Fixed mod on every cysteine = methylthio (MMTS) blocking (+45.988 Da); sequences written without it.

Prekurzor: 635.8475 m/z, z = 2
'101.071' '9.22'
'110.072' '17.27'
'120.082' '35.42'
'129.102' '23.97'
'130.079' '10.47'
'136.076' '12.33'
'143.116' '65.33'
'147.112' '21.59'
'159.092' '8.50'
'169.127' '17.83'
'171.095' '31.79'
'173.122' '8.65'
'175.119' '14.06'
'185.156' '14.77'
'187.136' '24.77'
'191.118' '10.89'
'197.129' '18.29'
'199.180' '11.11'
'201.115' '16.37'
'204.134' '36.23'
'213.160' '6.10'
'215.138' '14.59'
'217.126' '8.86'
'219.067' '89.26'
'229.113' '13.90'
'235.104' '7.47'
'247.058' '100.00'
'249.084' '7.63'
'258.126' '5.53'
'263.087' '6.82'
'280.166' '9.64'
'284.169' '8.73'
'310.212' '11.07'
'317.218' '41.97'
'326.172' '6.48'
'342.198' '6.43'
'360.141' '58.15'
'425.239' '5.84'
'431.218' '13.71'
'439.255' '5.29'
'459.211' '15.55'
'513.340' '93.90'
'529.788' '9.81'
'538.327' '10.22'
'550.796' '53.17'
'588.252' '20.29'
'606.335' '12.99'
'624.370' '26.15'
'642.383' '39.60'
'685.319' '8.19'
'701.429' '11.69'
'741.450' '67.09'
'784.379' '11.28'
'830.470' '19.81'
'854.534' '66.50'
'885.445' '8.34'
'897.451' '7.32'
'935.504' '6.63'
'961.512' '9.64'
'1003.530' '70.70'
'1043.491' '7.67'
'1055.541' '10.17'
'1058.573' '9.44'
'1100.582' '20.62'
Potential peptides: {"AVPCLVEPVLGK": 0.99}
Formula: C57H99N13O15S2 | Calculated mass: 1269.6825 Da | Precursor mass error: -1.6 ppm | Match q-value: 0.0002 | Neutral mass: 1269.680 Da | Residues whose order the peaks leave open: A1-V2, P8-V9
Interpreted peaks:
'101.071' '9.22' = ?
'110.072' '17.27' = ?
'120.082' '35.42' = ?
'129.102' '23.97' = y1-18
'130.079' '10.47' = ?
'136.076' '12.33' = ?
'143.116' '65.33' = a2
'147.112' '21.59' = y1
'159.092' '8.50' = ?
'169.127' '17.83' = ?
'171.095' '31.79' = ?
'173.122' '8.65' = ?
'175.119' '14.06' = ?
'185.156' '14.77' = ?
'187.136' '24.77' = ?
'191.118' '10.89' = ?
'197.129' '18.29' = int(VP)
'199.180' '11.11' = ?
'201.115' '16.37' = ?
'204.134' '36.23' = y2
'213.160' '6.10' = int(LV)
'215.138' '14.59' = ?
'217.126' '8.86' = ?
'219.067' '89.26' = ?
'229.113' '13.90' = ?
'235.104' '7.47' = ?
'247.058' '100.00' = int(PC)
'249.084' '7.63' = ?
'258.126' '5.53' = ?
'263.087' '6.82' = int(CL)
'280.166' '9.64' = ?
'284.169' '8.73' = ?
'310.212' '11.07' = int(PVL)
'317.218' '41.97' = y3
'326.172' '6.48' = int(VEP)
'342.198' '6.43' = ?
'360.141' '58.15' = int(PCL)
'425.239' '5.84' = int(VEPV)
'431.218' '13.71' = ?
'439.255' '5.29' = int(LVEP)
'459.211' '15.55' = int(VPCL)
'513.340' '93.90' = y5
'529.788' '9.81' = ?
'538.327' '10.22' = ?
'550.796' '53.17' = y10(2+)
'588.252' '20.29' = int(PCLVE)
'606.335' '12.99' = ?
'624.370' '26.15' = y6-18
'642.383' '39.60' = y6
'685.319' '8.19' = ?
'701.429' '11.69' = ?
'741.450' '67.09' = y7
'784.379' '11.28' = ?
'830.470' '19.81' = ?
'854.534' '66.50' = y8
'885.445' '8.34' = ?
'897.451' '7.32' = ?
'935.504' '6.63' = ?
'961.512' '9.64' = ?
'1003.530' '70.70' = y9
'1043.491' '7.67' = ?
'1055.541' '10.17' = ?
'1058.573' '9.44' = ?
'1100.582' '20.62' = y10

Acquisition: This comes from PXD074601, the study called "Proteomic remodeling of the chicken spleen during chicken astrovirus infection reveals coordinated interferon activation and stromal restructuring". The sample was taken from Gallus gallus. Recorded for this sample: strain: specific-pathogen-free White Leghorn; material: spleen; time: 4 days post-infection. Protease used: trypsin. Acquisition was done on Q Exactive.